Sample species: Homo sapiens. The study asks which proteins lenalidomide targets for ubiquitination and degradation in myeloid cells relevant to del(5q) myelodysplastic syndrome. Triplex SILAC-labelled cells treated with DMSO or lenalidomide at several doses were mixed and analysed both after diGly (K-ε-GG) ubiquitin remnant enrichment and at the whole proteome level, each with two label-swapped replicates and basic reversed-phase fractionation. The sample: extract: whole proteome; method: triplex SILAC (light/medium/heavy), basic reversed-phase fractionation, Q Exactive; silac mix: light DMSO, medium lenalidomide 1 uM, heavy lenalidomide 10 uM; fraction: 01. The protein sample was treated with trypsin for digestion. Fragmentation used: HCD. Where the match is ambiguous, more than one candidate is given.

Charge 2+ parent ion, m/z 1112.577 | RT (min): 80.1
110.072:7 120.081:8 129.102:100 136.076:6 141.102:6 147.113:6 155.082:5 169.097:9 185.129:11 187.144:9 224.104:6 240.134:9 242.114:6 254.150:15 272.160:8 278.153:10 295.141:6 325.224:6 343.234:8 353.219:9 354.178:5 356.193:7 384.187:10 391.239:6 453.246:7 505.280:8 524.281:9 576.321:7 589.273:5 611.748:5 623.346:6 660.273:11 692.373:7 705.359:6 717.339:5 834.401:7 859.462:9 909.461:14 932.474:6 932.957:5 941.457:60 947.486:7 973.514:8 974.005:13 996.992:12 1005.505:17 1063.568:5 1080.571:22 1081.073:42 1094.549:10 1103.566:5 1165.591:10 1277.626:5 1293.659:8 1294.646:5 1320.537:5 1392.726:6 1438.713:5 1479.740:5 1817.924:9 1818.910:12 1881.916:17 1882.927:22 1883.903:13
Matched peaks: y1+ +K (147.113); y2+ +M (278.153); y3+ +L (391.239); y4+ +N (505.280); y5+ +A (576.321); y6+ +E (705.359); y7+ +E (834.401); y8+ +L (947.486); y9+ +F (1094.549); y10+ +A (1165.591); y11+ +Q (1293.659); y12+ +V (1392.726); y13+ +S (1479.740); y17+ (1881.916); y17++ (941.457); y18++ +K (1005.505); b3+ +TLK (343.234); b18++ (974.005); y1-H2O+ (129.102); y17-CH4SO++ (909.461); y18-NH3++ (996.992); b3-H2O+ (325.224); a2+ (187.144); precursor-CH4SO++ (1080.571); precursor-H2O++ (1103.566); imm(F) (120.081); precursor-CH4SO++ isotope (1081.073); y17+ isotope (1882.927)
Peptide: TLKPGTM(+15.99)SVQAFLEEANLMK
How sure: 99%
Mods: oxidation on M7; Calculated mass: 2223.1279 Da; Explained intensity: 63%; Bond coverage: 15 of 19; Protein match: Tyrosine-protein kinase Lyn (LYN, P07948); Protein positions: 276-295; Species: Homo sapiens; Measured neutral mass: 2223.139 Da